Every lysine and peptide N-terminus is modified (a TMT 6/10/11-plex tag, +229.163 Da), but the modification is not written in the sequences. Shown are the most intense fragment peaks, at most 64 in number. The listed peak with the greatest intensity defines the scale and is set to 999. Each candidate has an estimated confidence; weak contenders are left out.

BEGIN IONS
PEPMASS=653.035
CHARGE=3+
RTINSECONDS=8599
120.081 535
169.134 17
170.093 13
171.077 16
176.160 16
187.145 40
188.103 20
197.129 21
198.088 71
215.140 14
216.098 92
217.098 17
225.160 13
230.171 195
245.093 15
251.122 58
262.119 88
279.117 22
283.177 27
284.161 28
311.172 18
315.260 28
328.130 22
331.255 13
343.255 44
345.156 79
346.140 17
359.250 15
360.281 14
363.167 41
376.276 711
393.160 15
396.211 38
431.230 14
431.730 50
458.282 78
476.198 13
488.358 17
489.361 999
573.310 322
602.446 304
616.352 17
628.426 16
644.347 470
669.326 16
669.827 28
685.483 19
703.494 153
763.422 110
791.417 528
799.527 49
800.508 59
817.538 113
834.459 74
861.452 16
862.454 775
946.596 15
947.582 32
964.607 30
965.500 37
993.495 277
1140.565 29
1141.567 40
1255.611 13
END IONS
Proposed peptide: IDDAFAMFNTLLK
Reliability: almost certain, 99%
Mods: only the fixed ones
Monoisotopic mass: 1956.0796 Da
Explained intensity: 93%
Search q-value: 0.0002
Order taken from the database: none
Assignments: 120.081 -> Imm-F, 187.145 -> internal-TL-CO, 188.103 -> internal-NT-CO, 197.129 -> internal-TL-H2O, 198.088 -> internal-NT-H2O, 215.140 -> internal-TL, 216.098 -> internal-NT, 230.171 -> whole tag, 251.122 -> internal-MF-CO, 262.119 -> internal-FN, 279.117 -> internal-MF, 315.260 -> a1+, 343.255 -> b1+, 345.156 -> internal-FNT-H2O, 359.250 -> y1-NH3+, 363.167 -> internal-FNT, 376.276 -> y1+, 393.160 -> internal-MFN, 458.282 -> b2+, 489.361 -> y2+, 573.310 -> b3+, 602.446 -> y3+, 616.352 -> a4+, 644.347 -> b4+, 685.483 -> y4-H2O+, 703.494 -> y4+, 763.422 -> a5+, 791.417 -> b5+, 799.527 -> y5-H2O+, 800.508 -> y5-NH3+, 817.538 -> y5+, 834.459 -> a6+, 862.454 -> b6+, 946.596 -> y6-H2O+, 947.582 -> y6-NH3+, 964.607 -> y6+, 965.500 -> a7+, 993.495 -> b7+, 1140.565 -> b8+, 1141.567 -> b8+ isotope

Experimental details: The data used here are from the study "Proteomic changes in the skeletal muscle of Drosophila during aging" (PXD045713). Sample from Drosophila melanogaster. Sample conditions: run type: fraction series; strain: w1118; material: thorax (skeletal muscle), male; mixed conditions: age 1 week and 8 weeks; fraction: 15. Peptides were generated by digestion with trypsin. Fragmentation was carried out by HCD, with Orbitrap Fusion as the instrument.